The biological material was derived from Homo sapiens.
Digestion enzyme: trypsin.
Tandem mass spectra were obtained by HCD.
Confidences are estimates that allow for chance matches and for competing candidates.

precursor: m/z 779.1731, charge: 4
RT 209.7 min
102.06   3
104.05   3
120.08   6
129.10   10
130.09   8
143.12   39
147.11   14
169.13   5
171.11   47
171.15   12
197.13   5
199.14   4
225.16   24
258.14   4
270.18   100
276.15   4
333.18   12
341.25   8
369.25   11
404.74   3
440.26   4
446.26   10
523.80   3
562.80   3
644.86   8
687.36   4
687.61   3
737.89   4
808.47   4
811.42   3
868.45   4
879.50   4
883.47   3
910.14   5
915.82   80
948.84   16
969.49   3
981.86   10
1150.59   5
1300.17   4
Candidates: {"GLVVPVIRNVEAMNFADIERTITELGEK": "high, 99%"}
Modifications: none; Chemical formula: C137H229N37O43S; Matched intensity: 87%; Cleavages seen: 14 of 27; Species: Homo sapiens; Neutral mass: 3112.663 Da; Order not shown by the fragments: G1-L2, V6-E11, A12-M13, A16-D17, I18-E19, R20-E24
Peaks accounted for:
102.06   3 = imm E
104.05   3 = imm M
120.08   6 = imm F
129.10   10 = y1-H2O
130.09   8 = y1-NH3
143.12   39 = a2
147.11   14 = y1
169.13   5 = internal VP-CO
171.11   47 = b2
171.15   12 = internal VV-CO
197.13   5 = internal VP
199.14   4 = internal VV
225.16   24 = ?
258.14   4 = y2-H2O
270.18   100 = b3
276.15   4 = y2
333.18   12 = y3
341.25   8 = a4
369.25   11 = b4
404.74   3 = ?
440.26   4 = ?
446.26   10 = y4
523.80   3 = y9^2
562.80   3 = ?
644.86   8 = y11^2
687.36   4 = ?
687.61   3 = ?
737.89   4 = y13^2
808.47   4 = ?
811.42   3 = y14^2
868.45   4 = y15^2
879.50   4 = ?
883.47   3 = y23^3
910.14   5 = ?
915.82   80 = y24^3
948.84   16 = y25^3
969.49   3 = y17^2
981.86   10 = y26^3
1150.59   5 = ?
1300.17   4 = ?